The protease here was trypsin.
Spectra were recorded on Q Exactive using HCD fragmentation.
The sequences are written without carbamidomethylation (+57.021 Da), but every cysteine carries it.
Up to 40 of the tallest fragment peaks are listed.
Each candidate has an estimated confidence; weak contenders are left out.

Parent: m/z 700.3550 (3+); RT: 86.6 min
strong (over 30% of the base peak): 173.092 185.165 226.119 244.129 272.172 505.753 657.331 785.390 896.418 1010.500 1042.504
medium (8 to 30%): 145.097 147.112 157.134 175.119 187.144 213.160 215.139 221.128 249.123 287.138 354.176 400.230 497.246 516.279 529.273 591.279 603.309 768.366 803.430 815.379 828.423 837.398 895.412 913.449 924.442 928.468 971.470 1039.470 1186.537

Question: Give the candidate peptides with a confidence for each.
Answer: LVTFENVTGQPQQGAEQPR (confident)

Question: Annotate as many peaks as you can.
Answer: y1 (175.12), a2 (185.17), b2 (213.16), internal-TF-CO (221.13), internal-QP (226.12), internal-TF (249.12), y2 (272.17), internal-QPQ (354.18), y3 (400.23), y9-NH3++ (497.25), y9++ (505.75), y4 (529.27), y6 (657.33), y7-NH3 (768.37), y7 (785.39), b7 (803.43), y8-NH3 (896.42), y8 (913.45), y9 (1010.50)
Looks chimeric with: LTFDSSFSPNTGK (2+), giving y1 (147.11), b2 (215.14), y5 (516.28), y6 (603.31), y9 (924.44), y10 (1039.47), y11 (1186.54)